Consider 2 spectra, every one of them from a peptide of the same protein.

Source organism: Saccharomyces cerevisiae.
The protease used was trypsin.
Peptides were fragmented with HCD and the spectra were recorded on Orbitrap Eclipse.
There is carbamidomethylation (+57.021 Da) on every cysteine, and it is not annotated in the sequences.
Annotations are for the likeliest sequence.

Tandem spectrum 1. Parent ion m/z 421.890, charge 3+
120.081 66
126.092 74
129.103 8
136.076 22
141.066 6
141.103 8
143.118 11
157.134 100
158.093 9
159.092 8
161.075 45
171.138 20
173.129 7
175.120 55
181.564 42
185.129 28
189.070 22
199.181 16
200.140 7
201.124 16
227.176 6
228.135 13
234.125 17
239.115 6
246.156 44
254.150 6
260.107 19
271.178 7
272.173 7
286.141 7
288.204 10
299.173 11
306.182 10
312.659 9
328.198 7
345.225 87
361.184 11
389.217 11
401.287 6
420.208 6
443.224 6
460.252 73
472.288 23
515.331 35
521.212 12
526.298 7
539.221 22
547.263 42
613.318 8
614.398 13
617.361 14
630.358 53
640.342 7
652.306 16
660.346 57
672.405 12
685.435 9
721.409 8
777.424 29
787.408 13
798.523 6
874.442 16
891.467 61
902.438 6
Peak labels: 175.120 is y1 +R, 345.225 is y2 +K(ac), 460.252 is y3 +D, 630.358 is y4 +K(ac), 777.424 is y5 +F, 389.217 is y5^2, 891.467 is y6 +N, 189.070 is b2 +GM, 260.107 is b3 +A, 158.093 is y1-NH3, 328.198 is y2-NH3, 443.224 is y3-NH3, 874.442 is y6-NH3, 161.075 is a2, 299.173 is internal AIN, 120.081 is imm. F, 126.092 is imm. K(ac)-NH3, 143.118 is imm. K(ac)
Ranked matches:
  GMAINFK(ac)DK(ac)R, probability 0.90

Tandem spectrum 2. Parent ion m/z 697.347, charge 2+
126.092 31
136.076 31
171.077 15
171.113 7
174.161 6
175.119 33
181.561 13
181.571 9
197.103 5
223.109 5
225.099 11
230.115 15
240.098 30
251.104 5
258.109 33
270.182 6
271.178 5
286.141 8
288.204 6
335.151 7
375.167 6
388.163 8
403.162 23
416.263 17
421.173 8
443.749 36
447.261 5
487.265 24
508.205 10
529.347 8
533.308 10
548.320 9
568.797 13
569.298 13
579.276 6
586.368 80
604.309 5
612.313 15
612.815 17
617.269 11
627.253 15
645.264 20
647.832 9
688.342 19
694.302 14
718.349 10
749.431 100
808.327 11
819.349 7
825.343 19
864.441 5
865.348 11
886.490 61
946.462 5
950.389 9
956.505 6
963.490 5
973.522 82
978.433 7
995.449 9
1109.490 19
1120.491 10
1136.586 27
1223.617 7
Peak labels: 175.119 is y1 +R, 288.204 is y2 +I, 416.263 is y3 +Q, 529.347 is y4 +I, 586.368 is y5 +G, 749.431 is y6 +Y, 886.490 is y7 +H, 443.749 is y7^2, 973.522 is y8 +S, 487.265 is y8^2, 1136.586 is y9 +Y, 568.797 is y9^2, 1223.617 is y10 +S, 612.313 is y10^2, 647.832 is y11^2 +A, 171.077 is b2 +(ac)-GA, 258.109 is b3 +S, 421.173 is b4 +Y, 508.205 is b5 +S, 645.264 is b6 +H, 808.327 is b7 +Y, 865.348 is b8 +G, 978.433 is b9 +I, 271.178 is y2-NH3, 956.505 is y8-NH3, 240.098 is b3-H2O, 403.162 is b4-H2O, 627.253 is b6-H2O, 230.115 is a3, 617.269 is a6, 688.342 is precursor-H2O^2, 171.113 is internal GI, 197.103 is internal SH-CO, 223.109 is internal SY-CO, 225.099 is internal SH, 251.104 is internal SY, 388.163 is internal YSH, 136.076 is imm. Y, 569.298 is y9^2 13C, 612.815 is y10^2 13C
Ranked matches:
  (ac)-GASYSHYGIQIR, probability 0.90

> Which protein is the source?
DNA-directed RNA polymerase I subunit RPA135 (RPA135, P22138).

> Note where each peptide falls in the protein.
GASYSHYGIQIR (226-237), GMAINFKDKR (435-444).

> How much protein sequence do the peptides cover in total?
The peptides cover 22 of the 1203 residues, i.e. 2%.